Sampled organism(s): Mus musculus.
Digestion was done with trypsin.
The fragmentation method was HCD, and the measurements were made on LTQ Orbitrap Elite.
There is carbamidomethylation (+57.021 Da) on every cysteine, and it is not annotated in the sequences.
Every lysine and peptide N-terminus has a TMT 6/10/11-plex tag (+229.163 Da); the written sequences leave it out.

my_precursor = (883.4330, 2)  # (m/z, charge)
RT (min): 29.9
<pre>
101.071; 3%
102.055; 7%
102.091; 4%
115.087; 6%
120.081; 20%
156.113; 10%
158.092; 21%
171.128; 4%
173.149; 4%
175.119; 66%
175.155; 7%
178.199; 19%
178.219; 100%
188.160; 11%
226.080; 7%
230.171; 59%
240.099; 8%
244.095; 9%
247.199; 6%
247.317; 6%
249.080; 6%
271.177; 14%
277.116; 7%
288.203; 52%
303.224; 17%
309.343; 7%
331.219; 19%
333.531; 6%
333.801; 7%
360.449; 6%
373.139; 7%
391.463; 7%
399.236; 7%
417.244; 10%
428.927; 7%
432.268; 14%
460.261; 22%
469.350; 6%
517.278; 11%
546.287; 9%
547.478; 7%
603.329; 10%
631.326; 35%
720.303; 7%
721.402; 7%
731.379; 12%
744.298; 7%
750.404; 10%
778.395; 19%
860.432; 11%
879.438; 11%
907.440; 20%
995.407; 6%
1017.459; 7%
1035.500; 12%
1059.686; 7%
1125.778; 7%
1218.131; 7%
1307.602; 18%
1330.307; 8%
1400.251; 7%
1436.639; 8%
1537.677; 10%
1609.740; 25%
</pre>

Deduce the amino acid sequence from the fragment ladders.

Precursor m/z 883.4330, charge 2+, neutral mass 1764.851 Da.

y ions, from the C-terminus, starting at water plus a proton (19.018):
y1 175.119: +156.101 = R
y2 288.203: +113.084 = L/I
y3 417.244: +129.041 = E
y4 546.287: +129.043 = E
y6 731.379: +185.092 = possibly A + N, or G + Q (order not shown)
Beyond the last y ion, up to the whole peptide (MH+): 1034.48 = an unread stretch

For the b series, read from the N-terminus and start from a proton (1.007):
b1 331.219: +330.212 = T with the terminal +229.16
b2 460.261: +129.042 = E
b3 517.278: +57.017 = G
b4 631.326: +114.048 = N
b5 778.395: +147.069 = F
b6 907.440: +129.045 = E
b7 1035.500: +128.060 = Q

From these steps alone: TEGNFEQ<185.092>EELR. L stands for leucine or isoleucine, which have the same mass.

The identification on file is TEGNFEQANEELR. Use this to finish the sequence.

- AN: calculated 185.080, observed 185.092
The peptide's calculated mass is 1764.848 Da.

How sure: 0.99
Peak labels:
175.119: y1
230.171: tag ion
288.203: y2
631.326: b4
460.261: b2
158.092: y1-NH3
120.081: imm(F)
907.440: b6
778.395: b5
331.219: b1
303.224: a1
432.268: a2
271.177: y2-NH3
731.379: y6
1035.500: b7
517.278: b3
879.438: a6
417.244: y3
603.329: a4
750.404: a5
546.287: y4
244.095: int(NE)
102.055: imm(E)
277.116: int(FE)
226.080: int(NE-H2O)
399.236: y3-H2O
101.071: imm(Q)